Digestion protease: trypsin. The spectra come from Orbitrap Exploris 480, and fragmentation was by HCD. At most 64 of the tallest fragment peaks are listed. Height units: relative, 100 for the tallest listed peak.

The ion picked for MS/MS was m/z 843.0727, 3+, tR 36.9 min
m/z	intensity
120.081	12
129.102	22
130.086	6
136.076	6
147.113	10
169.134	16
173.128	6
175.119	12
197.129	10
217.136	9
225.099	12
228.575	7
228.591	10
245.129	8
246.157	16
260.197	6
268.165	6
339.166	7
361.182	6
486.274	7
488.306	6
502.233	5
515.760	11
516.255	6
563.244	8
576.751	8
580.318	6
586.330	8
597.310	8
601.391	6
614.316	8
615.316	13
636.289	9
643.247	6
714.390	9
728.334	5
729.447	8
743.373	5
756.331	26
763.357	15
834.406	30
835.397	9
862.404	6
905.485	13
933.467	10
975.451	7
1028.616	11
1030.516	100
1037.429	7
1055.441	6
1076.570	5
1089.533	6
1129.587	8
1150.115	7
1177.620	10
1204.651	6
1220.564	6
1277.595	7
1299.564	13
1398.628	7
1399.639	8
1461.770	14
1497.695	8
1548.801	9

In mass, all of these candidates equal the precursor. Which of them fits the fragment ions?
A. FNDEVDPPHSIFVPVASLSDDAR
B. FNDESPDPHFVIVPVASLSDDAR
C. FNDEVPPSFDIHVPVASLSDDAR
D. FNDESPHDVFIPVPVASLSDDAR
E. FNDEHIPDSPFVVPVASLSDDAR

E, namely FNDEHIPDSPFVVPVASLSDDAR. Count the b and y ions that match: 12 for A, 12 for B, 12 for C, 12 for D and 17 for E.

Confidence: 0.99
Annotation:
120.081: immonium F
169.134: VP-CO internal
175.119: y_1
197.129: VP internal
245.129: PF internal
246.157: y_2
268.165: PVA internal
361.182: y_3
515.760: y_10^2+
563.244: y_5
576.751: b_10^2+
643.247: b_5
728.334: a_6
756.331: b_6
763.357: y_7
834.406: y_8
933.467: y_9
1030.516: y_10
1037.429: b_9-H2O
1055.441: b_9
1129.587: y_11
1299.564: b_11
1398.628: b_12
1399.639: b_12 isotope
1497.695: b_13